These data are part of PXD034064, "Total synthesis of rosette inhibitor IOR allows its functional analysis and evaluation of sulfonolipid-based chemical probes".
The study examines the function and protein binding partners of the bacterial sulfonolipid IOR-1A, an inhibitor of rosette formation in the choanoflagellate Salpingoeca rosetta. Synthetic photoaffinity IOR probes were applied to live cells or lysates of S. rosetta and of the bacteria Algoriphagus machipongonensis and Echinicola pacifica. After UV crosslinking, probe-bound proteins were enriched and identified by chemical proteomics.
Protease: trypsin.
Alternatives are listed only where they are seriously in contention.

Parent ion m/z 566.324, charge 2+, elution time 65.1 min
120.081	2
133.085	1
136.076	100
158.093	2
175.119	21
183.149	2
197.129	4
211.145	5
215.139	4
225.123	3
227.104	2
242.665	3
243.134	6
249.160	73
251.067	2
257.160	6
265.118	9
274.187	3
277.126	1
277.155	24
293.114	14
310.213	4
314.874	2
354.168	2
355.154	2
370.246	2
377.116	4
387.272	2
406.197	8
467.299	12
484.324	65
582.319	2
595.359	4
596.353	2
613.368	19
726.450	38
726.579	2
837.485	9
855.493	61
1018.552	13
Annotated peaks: y1 +R = 175.119; y2 +V = 274.187; y3 +L = 387.272; y4 +P = 484.324; y4++ = 242.665; y5 +E = 613.368; y6 +L = 726.450; y7 +E = 855.493; y8 +Y = 1018.552; b2 +LY = 277.155; b3 +E = 406.197; y1-NH3 = 158.093; y2-NH3 = 257.160; y3-NH3 = 370.246; y4-NH3 = 467.299; y5-H2O = 595.359; y7-H2O = 837.485; a2 = 249.160; int PL-CO = 183.149; int PL = 211.145; int EL-CO = 215.139; int EL-H2O = 225.123; int EP = 227.104; int EL = 243.134; int YE-CO = 265.118; int YE = 293.114; int PLV = 310.213; immonium Y = 136.076
Peptide: LYELEPLVR [99%]
PTMs: none; Elemental formula: C53H86N12O15; Theoretical neutral mass: 1130.6336 Da; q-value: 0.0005; Residues whose order the peaks leave open: none